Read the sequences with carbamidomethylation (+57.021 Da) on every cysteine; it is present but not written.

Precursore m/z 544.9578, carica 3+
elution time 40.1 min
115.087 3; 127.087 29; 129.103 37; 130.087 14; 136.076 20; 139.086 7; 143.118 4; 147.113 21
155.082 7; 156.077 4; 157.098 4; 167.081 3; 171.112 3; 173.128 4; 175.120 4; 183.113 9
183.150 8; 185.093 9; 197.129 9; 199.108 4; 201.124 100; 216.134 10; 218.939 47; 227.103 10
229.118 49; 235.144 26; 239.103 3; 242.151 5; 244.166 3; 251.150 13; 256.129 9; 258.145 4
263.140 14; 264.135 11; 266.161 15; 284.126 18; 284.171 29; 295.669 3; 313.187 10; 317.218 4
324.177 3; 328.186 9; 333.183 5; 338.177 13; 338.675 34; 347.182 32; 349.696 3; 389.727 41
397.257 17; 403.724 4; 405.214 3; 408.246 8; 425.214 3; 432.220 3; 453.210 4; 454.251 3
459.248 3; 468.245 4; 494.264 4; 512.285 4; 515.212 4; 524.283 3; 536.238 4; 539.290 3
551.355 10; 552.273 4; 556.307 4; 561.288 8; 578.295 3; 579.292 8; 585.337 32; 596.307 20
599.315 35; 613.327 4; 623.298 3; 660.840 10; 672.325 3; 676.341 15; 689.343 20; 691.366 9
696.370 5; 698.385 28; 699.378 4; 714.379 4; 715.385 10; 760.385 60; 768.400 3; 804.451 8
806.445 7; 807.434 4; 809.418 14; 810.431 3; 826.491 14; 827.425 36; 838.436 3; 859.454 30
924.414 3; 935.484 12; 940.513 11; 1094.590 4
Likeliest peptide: PSKPEGPIEVSDIHK
Chance of being right: 0.50
Other candidates: PSKPEGPLEVSDIHK (confidence 0.50)
Mass alone cannot separate the I and L versions.
Measured neutral mass: 1631.852 Da
Assigned peaks under the best match: y1-H2O at 129.103 | y1-NH3 at 130.087 | y1 at 147.113 | b3^2 at 157.098 | b2-H2O at 167.081 | b2 at 185.093 | y2-H2O at 266.161 | internal PEG at 284.126 | y2 at 284.171 | b3 at 313.187 | b7-H2O^2 at 338.177 | b7^2 at 347.182 | y6^2 at 349.696 | y3 at 397.257 | b8^2 at 403.724 | y7-H2O^2 at 405.214 | internal SDIH at 453.210 | b9^2 at 468.245 | internal PEGPI at 494.264 | y4 at 512.285 | b5 at 539.290 | b11^2 at 561.288 | b6-H2O at 578.295 | b6 at 596.307 | y5 at 599.315 | y12^2 at 660.840 | y6 at 698.385 | y14^2 at 768.400 | b8 at 806.445 | y7-H2O at 809.418 | y7 at 827.425 | b9 at 935.484 | y8 at 940.513 | y10 at 1094.590

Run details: Material from Drosophila melanogaster was analysed. Sample conditions: material: flight muscle. For digestion, trypsin was used. Fragmentation by HCD; spectra measured on Q Exactive HF.